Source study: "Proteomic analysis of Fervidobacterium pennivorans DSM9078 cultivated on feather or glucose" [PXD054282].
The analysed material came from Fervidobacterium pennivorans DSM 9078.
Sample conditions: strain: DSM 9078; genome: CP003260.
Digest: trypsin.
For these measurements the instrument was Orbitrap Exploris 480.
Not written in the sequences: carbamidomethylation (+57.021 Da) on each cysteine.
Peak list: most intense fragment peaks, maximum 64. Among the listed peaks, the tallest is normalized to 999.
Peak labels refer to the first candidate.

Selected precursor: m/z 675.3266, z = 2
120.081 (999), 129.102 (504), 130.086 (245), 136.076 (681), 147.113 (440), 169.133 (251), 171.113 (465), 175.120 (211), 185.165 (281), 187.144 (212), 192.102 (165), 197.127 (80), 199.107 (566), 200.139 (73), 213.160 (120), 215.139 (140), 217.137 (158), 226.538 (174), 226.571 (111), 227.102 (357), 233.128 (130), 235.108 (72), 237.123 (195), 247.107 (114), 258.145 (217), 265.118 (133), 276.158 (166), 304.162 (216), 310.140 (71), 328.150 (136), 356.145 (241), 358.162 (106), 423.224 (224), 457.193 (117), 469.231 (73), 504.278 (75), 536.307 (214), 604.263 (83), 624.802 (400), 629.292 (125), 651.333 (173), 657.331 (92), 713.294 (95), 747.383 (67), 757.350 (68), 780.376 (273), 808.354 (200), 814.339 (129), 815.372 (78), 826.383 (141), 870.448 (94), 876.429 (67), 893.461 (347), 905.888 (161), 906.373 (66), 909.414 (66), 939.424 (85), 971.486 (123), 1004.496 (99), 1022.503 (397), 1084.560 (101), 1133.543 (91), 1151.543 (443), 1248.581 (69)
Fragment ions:
mz,ion
120.081,immonium F
199.107,b2
129.102,y1-H2O
171.113,a2
1151.543,y9
147.113,y1
624.802,y10²⁺
1022.503,y8
227.102,internal PE
893.461,y7
780.376,y6
130.086,y1-NH3
356.145,internal PEE
423.224,y3
258.145,y2-H2O
536.307,y4
651.333,y5
276.158,y2
328.150,b3
814.339,b7
457.193,b4
358.162,internal LED
1004.496,y8-H2O
713.294,internal PEELED
1133.543,y9-H2O
469.231,internal PEEL
310.140,b3-H2O
876.429,y7-NH3
909.414,b8-H2O
Shortlist:
- TPEELEDLFEK - 99%
PTMs: none
Chemical formula: C60H92N12O23
Theoretical neutral mass: 1348.6398 Da
Error: -0.9 ppm
Cleavages seen: 10 of 10
Protein: Ribosomal protein uS12 methylthiotransferase RimO (rimO, H9UDW7)
Protein positions: 273-283